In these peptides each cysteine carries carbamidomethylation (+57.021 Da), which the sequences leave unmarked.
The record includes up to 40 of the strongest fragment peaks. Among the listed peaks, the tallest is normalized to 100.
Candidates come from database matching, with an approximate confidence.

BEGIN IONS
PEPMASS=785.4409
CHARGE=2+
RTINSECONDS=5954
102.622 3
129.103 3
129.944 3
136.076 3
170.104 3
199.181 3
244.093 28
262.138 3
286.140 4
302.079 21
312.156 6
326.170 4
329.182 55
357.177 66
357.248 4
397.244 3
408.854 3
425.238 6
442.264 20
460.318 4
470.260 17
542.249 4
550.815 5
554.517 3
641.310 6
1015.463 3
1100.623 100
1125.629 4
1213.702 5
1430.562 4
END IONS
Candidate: AGDIIPEVSEVVLTK [90%]
Formula: C70H120N16O24
Calculated mass: 1568.8661 Da
Bonds covered: 4 of 14
Protein match: DNA ligase (ligA, A0A3S6QMN4)
Taxon: Liquorilactobacillus hordei
Precursor neutral mass: 1568.867 Da
Order not fixed by the main ion series: A1-D3, P6-V11, V12-K15
What each peak is:
y1-H2O: 129.103
b3: 244.093
internal GDI: 286.140
internal PEV: 326.170
a4: 329.182
b4: 357.177
a5: 442.264
y4: 460.318
b5: 470.260
internal PEVSE: 542.249
y10^2: 550.815
internal PEVSEV: 641.310
y10: 1100.623
y11: 1213.702

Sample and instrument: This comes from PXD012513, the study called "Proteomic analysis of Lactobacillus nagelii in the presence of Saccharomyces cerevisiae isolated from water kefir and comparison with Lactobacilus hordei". The sample: organism: Liquorilactobacillus hordei; strain: TMW 1.1822; material: whole culture cells; treatment: none (single culture); time: 10 hour; medium: water kefir medium. Digest: trypsin. The fragmentation method was HCD, and the measurements were made on Q Exactive HF.